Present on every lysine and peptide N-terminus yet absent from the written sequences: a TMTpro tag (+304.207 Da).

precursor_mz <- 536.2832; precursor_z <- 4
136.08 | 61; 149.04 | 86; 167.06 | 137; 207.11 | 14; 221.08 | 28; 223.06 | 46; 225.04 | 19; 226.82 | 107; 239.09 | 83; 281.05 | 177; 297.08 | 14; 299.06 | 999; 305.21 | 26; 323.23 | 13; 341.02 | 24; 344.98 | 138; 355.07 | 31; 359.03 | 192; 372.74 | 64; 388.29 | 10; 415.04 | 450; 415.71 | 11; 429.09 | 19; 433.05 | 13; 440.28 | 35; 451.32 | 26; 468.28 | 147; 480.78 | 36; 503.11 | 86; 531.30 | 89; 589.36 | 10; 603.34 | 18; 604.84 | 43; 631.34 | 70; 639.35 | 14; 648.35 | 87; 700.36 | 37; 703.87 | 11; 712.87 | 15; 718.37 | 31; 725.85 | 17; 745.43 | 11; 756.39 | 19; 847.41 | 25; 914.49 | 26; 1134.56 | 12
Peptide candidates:
1) YYSESFTTDHKR (secure, 99%)
Chemical formula: C84[13C]14H146N20[15N]4O29
Calculated monoisotopic mass: 2141.1039 Da
Precursor error: -0.1 ppm
Bond coverage: 8 of 11
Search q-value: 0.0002
Protein: Uncharacterized protein (Bd2223, Q6ML03)
Location: 209-220
Organism: Bdellovibrio bacteriovorus
Measured neutral mass: 2141.104 Da
Identified fragments: 468.28 = b1, 531.30 = y6²⁺, 648.35 = y8²⁺, 631.34 = b2, 372.74 = y3²⁺, 136.08 = Imm-Y, 604.84 = y7²⁺, 700.36 = b3-H2O, 480.78 = y5²⁺, 440.28 = a1, 718.37 = b3, 305.21 = tag ion, 847.41 = b4, 756.39 = y10²⁺, 603.34 = a2, 712.87 = y9²⁺, 639.35 = y8-H2O²⁺, 703.87 = y9-H2O²⁺

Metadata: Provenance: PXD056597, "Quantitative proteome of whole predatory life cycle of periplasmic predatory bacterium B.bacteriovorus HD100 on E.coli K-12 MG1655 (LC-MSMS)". The sample derives from Bdellovibrio bacteriovorus HD100. Conditions of this sample: strain: HD100 and K-12 MG1655; material: cell pellet; genotype: wild type; medium: Ca/HEPES buffer. Proteolytic enzyme: trypsin. Instrument used: Orbitrap Fusion Lumos.